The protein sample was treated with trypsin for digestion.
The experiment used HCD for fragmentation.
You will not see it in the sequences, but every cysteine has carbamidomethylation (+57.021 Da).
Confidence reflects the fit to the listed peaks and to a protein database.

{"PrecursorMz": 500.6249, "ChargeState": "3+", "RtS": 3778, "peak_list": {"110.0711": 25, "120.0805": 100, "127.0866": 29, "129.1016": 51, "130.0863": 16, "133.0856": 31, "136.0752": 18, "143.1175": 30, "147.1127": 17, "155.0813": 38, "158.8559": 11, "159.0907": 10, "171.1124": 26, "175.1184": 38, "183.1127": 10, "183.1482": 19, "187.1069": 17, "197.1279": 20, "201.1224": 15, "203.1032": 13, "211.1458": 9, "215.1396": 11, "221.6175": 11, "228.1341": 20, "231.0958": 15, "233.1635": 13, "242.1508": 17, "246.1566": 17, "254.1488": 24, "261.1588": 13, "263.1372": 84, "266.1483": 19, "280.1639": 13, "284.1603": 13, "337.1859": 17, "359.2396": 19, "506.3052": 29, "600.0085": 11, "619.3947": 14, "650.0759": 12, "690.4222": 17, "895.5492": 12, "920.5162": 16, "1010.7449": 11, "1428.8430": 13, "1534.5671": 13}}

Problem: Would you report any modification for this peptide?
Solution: Modifications to report: none.

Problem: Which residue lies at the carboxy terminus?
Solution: That is arginine (R).

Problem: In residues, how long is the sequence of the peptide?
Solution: 15 residues.

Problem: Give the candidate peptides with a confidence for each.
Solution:
1) VAGVPGVTEALFLAR, 99%

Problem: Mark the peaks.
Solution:
mz,ion
120.0805,Imm-F
143.1175,a2
171.1124,b2
175.1184,y1
228.1341,b3
246.1566,y2
254.1488,internal-GVP
359.2396,y3
506.3052,y4
619.3947,y5
690.4222,y6
920.5162,y8

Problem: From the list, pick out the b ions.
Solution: b2 and b3.

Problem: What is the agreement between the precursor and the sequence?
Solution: Calculated m/z: 500.6242; error: +1.4 ppm.

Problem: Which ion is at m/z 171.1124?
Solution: m/z: 171.1124 | Ion: b2 | Description: the first 2 residues (VA), charge 1+